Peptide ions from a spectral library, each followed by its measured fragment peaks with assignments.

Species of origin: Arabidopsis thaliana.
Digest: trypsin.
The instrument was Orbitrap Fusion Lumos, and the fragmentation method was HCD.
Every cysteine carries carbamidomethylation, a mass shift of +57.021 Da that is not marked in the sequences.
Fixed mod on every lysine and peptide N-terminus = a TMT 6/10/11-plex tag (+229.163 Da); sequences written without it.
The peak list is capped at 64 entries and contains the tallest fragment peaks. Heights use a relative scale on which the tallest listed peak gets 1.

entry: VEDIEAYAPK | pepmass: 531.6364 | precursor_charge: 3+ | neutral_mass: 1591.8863
peak	M/Z	rel_int	ion
1	119.049	0.01
2	120.081	0.01
3	136.076	0.53	imm(Y)
4	144.102	0.03
5	172.097	0.01
6	178.304	0.02
7	178.313	0.10
8	207.113	0.06	internal-AY-28
9	211.145	0.01
10	230.170	0.13	whole tag
11	235.108	0.04	internal-AY
12	237.168	0.31	y2^2
13	243.134	0.01	internal-IE
14	248.182	0.01
15	271.166	0.01
16	272.687	0.02	y3^2
17	301.244	0.01	a1
18	329.239	0.02	b1
19	343.701	0.02
20	355.189	0.01
21	376.277	0.30	y1
22	376.304	0.01
23	408.222	0.05
24	443.741	0.01
25	458.282	0.03	b2
26	472.326	0.02
27	473.298	0.01
28	473.329	1.00	y2
29	489.361	0.02
30	544.367	0.13	y3
31	571.367	0.02
32	573.309	0.30	b3
33	604.388	0.02
34	658.398	0.01	a4
35	677.381	0.01
36	686.394	0.24	b4
37	691.420	0.01
38	707.430	0.05	y4
39	709.373	0.02
40	778.466	0.03	y5
41	787.441	0.03	a5
42	792.467	0.04
43	814.436	0.01
44	815.436	0.52	b5
45	858.479	0.03	a6
46	868.461	0.01	b6-18
47	886.473	0.62	b6
48	1021.541	0.02	a7
49	1049.536	0.07	b7
50	1120.573	0.02	b8
Conf.: confident, 99%

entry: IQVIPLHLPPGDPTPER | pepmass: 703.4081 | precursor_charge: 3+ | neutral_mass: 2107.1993
peak	M/Z	rel_int	ion
1	110.071	0.66	imm(H)
2	120.081	0.06
3	136.076	0.09
4	175.119	0.07	y1
5	178.308	0.46
6	178.318	0.06
7	223.155	0.05
8	230.170	0.23	whole tag
9	248.181	0.09
10	270.109	0.06	internal-PGD
11	320.208	0.07
12	342.237	0.09
13	343.254	0.06	b1
14	348.203	0.05	internal-PLH
15	367.162	0.20	internal-PPGD
16	376.276	0.38
17	390.763	0.05
18	398.250	0.08
19	434.711	0.14	y8^2
20	471.314	0.11	b2
21	475.345	0.50
22	483.239	0.53	y9^2
23	485.310	0.07
24	501.838	0.16
25	515.835	0.33	b7^2
26	539.333	0.13
27	551.301	0.07
28	555.289	0.07
29	570.382	0.37	b3
30	572.380	0.06	b8^2
31	576.335	0.09
32	581.306	0.06	y5-18
33	588.429	0.20
34	599.315	1.00	y5
35	640.364	0.19
36	659.466	0.14
37	677.369	0.14
38	677.620	0.16
39	683.466	0.78	b4
40	690.892	0.05
41	733.398	0.50
42	735.418	0.05
43	768.937	0.08
44	771.366	0.07	y7
45	780.521	0.07	b5
46	782.932	0.20
47	788.509	0.08
48	795.496	0.09
49	817.952	0.05
50	820.770	0.05
51	826.445	0.06
52	850.447	0.05
53	865.609	0.13	a6
54	868.417	0.27	y8
55	871.521	0.06
56	893.603	0.90	b6
57	895.467	0.07
58	948.448	0.05	y9-17
59	965.470	0.87	y9
60	1022.618	0.08
61	1030.664	0.20	b7
62	1078.553	0.08	y10
63	1143.751	0.09	b8
64	1151.663	0.05
Conf.: confident, 99%

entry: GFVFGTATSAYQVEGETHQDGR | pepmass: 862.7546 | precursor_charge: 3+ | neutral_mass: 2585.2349
peak	M/Z	rel_int	ion
1	120.081	0.09	imm(F)
2	136.076	0.53	imm(Y)
3	175.119	0.08	y1
4	178.308	0.37
5	181.097	0.10
6	211.034	0.33
7	230.170	0.40	whole tag
8	232.141	0.58	y2
9	242.114	0.10
10	248.181	0.12
11	292.130	0.19	internal-YQ
12	347.168	0.10	y3
13	361.211	0.10
14	376.277	0.21
15	396.734	0.08
16	405.741	0.08
17	410.733	0.35
18	419.738	0.28
19	434.261	0.12	b2
20	446.251	0.55
21	450.203	0.10	y8^2
22	475.227	0.17	y4
23	487.770	0.14
24	496.775	0.19
25	505.780	0.18
26	514.725	0.09	y9^2
27	522.281	0.10
28	531.286	0.48
29	533.330	0.52	b3
30	540.292	0.24
31	575.810	0.21
32	612.286	0.19	y5
33	619.777	0.11	y11-17^2
34	680.398	0.35	b4
35	713.334	0.30	y6
36	737.420	0.34	b5
37	810.470	0.08	a6
38	820.458	0.32	b6-18
39	830.481	0.10
40	838.468	0.53	b6
41	842.375	0.13	y7
42	853.455	0.11
43	853.955	0.19
44	891.493	0.09	b7-18
45	899.398	0.82	y8
46	909.505	0.49	b7
47	1010.430	0.19	y9-18
48	1010.552	0.29	b8
49	1028.441	1.00	y9
50	1079.574	0.31	b9-18
51	1097.583	0.29	b9
52	1127.510	0.82	y10
53	1150.612	0.27	b10-18
54	1168.622	0.52	b10
55	1238.546	0.23	y11-17
56	1255.568	0.37	y11
57	1264.647	0.10
58	1331.683	0.22	b11
59	1418.631	0.24	y12
60	1489.664	0.11	y13
61	1566.803	0.13
62	1567.799	0.17
63	1569.802	0.10
64	1576.697	0.10	y14
Conf.: confident, 99%

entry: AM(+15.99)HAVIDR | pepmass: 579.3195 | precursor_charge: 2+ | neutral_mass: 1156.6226
peak	M/Z	rel_int	ion
1	116.071	0.01
2	158.093	0.02	y1-17
3	159.100	0.01
4	175.119	0.25	y1
5	178.304	0.01
6	178.314	0.03
7	230.171	0.09	whole tag
8	261.156	0.04
9	273.120	0.03	y2-17
10	273.213	0.04	a1
11	274.128	0.01
12	274.220	0.01
13	279.158	0.02
14	293.155	0.03
15	296.674	0.09
16	301.208	0.06	b1
17	314.677	0.01
18	328.674	0.05	b4^2
19	332.211	0.02
20	346.209	0.05
21	356.250	0.01
22	358.173	0.02
23	358.230	0.01
24	364.210	0.01
25	378.208	0.02	b5^2
26	384.245	0.03	b2-64
27	386.204	0.02	y3-17
28	460.264	0.02
29	467.294	0.17
30	486.280	0.02
31	493.309	0.01
32	500.284	0.01
33	502.299	0.01	y4
34	517.305	0.01
35	521.304	0.04	b3-64
36	528.278	0.02
37	533.809	0.01
38	538.316	0.02
39	538.811	0.02
40	542.294	0.02
41	546.819	0.04
42	547.320	1.00	p-64^2
43	557.314	0.02
44	564.347	0.01
45	571.808	0.03
46	573.337	0.04	y5
47	585.302	0.01	b3
48	592.341	0.07	b4-64
49	656.340	0.01	b4
50	691.409	0.06	b5-64
51	710.394	0.05	y6
52	765.403	0.01
53	793.432	0.05	y7-64
54	804.493	0.02	b6-64
55	836.434	0.01
56	864.470	0.05
57	918.482	0.01
58	919.517	0.10	b7-64
59	935.506	0.08
60	936.507	0.15
61	983.518	0.01	b7
62	1000.500	0.01
Conf.: confident, 99%

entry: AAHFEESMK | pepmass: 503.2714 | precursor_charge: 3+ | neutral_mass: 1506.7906
peak	M/Z	rel_int	ion
1	110.071	0.30	imm(H)
2	120.076	0.02
3	120.081	0.72	imm(F)
4	149.045	0.07
5	167.056	0.17
6	175.119	0.03
7	178.304	0.03
8	178.314	0.07
9	191.085	0.02
10	209.103	0.02	internal-AH
11	230.171	0.23	whole tag
12	231.097	0.02
13	239.095	0.06
14	241.082	0.02
15	241.158	0.34
16	248.181	0.03
17	249.124	0.10	internal-FE-28
18	255.156	0.63	b3^2
19	273.213	0.03	a1
20	277.119	0.08	internal-FE
21	281.052	0.02
22	299.062	0.46
23	301.208	0.14	b1
24	314.693	0.07
25	318.234	0.02
26	328.115	0.03
27	328.690	0.17	b4^2
28	344.250	0.09	a2
29	344.977	0.14
30	359.029	0.08
31	372.245	0.68	b2
32	376.277	0.38	y1
33	379.214	0.07
34	393.212	0.25	b5^2
35	406.162	0.02	internal-FEE
36	415.038	0.10
37	443.737	0.02
38	457.733	0.10	b6^2
39	465.314	0.02
40	481.309	0.23	a3
41	487.252	0.02
42	492.244	0.05	b7-18^2
43	497.269	0.02	p-18^3
44	501.250	0.04	b7^2
45	507.317	0.25	y2
46	509.305	1.00	b3
47	576.340	0.02	y3-18
48	594.350	0.47	y3
49	628.379	0.03	a4
50	656.372	0.04	b4
51	678.401	0.02
52	691.396	0.02
53	705.381	0.09	y4-18
54	723.392	0.40	y4
55	785.415	0.04	b5
56	817.418	0.02
57	834.424	0.09	y5-18
58	848.468	0.02
59	849.468	0.05
60	852.435	0.22	y5
61	914.455	0.02	b6
62	983.636	0.03
63	999.504	0.07	y6
64	1001.497	0.02	b7
Conf.: confident, 99%

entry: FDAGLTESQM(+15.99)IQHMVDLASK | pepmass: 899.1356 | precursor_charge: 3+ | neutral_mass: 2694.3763
peak	M/Z	rel_int	ion
1	110.071	0.40	imm(H)
2	178.310	0.17
3	221.104	0.07
4	230.170	0.67	whole tag
5	249.098	0.08
6	269.107	0.14	internal-HM
7	349.244	0.08	a1
8	376.276	0.28	y1
9	377.239	0.11	b1
10	408.727	0.15
11	417.733	0.10
12	463.309	0.52	y2
13	473.249	0.20
14	483.203	0.07	internal-HMVD
15	492.267	0.40	b2
16	516.765	0.08
17	525.771	0.11
18	534.346	0.55	y3
19	563.304	0.12	b3
20	565.317	0.19	y8^2
21	620.328	0.22	b4
22	620.838	0.08	y9-17^2
23	631.318	0.19
24	647.430	0.73	y4
25	654.312	0.09
26	663.317	0.26
27	705.415	0.08	a5
28	733.409	0.53	b5
29	762.457	0.78	y5
30	798.421	0.09
31	806.423	0.09
32	816.446	0.13	b6-18
33	820.419	0.22
34	834.457	0.29	b6
35	838.422	0.12
36	852.419	0.16	b13^2
37	861.525	1.00	y6
38	872.128	0.09
39	877.802	0.52	p-64^3
40	885.506	0.10
41	885.938	0.10
42	893.462	0.10	p-17^3
43	935.484	0.10
44	945.486	0.08	b7-18
45	963.499	0.46	b7
46	992.565	0.88	y7
47	992.987	0.16
48	1024.987	0.09	b16^2
49	1032.521	0.08	b8-18
50	1050.532	0.25	b8
51	1067.558	0.07
52	1129.624	0.56	y8
53	1150.595	0.10	a9
54	1160.578	0.11
55	1178.590	0.38	b9
56	1237.633	0.08
57	1240.658	0.14	y9-17
58	1257.683	0.15	y9
59	1261.626	0.30	b10-64
60	1325.624	0.15	b10
61	1374.710	0.15	b11-64
62	1438.709	0.11	b11
63	1502.769	0.18	b12-64
64	1566.767	0.12	b12
Conf.: confident, 99%